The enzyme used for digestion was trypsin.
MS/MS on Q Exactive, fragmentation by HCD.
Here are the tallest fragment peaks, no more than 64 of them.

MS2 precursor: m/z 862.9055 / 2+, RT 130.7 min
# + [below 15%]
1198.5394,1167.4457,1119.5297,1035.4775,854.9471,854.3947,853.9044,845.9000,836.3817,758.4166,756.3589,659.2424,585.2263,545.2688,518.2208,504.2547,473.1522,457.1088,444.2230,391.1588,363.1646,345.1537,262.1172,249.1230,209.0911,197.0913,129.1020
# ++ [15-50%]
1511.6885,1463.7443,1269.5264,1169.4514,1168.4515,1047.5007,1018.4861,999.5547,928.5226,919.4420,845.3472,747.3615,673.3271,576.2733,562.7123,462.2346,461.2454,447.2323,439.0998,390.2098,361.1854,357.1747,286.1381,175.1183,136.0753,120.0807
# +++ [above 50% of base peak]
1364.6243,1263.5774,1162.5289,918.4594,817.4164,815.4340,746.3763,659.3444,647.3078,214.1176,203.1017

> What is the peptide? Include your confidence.
VNFTTDETAVAEGGSAR
ID confidence: 0.99

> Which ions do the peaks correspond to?
  120.0807 imm. F
  175.1183 y1
  197.0913 b2-17
  203.1017 int TT
  214.1176 b2
  249.1230 int FT
  262.1172 int NF
  345.1537 int NFT-18
  357.1747 int VAEG
  361.1854 b3
  363.1646 int NFT
  390.2098 y4
  444.2230 b4-18
  447.2323 y5
  462.2346 b4
  545.2688 b5-18
  576.2733 y6
  647.3078 y7
  746.3763 y8
  817.4164 y9
  853.9044 prec-18(2+)
  854.3947 prec-17(2+)
  918.4594 y10
  1047.5007 y11
  1162.5289 y12
  1263.5774 y13
  1364.6243 y14
  1511.6885 y15

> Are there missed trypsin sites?
None.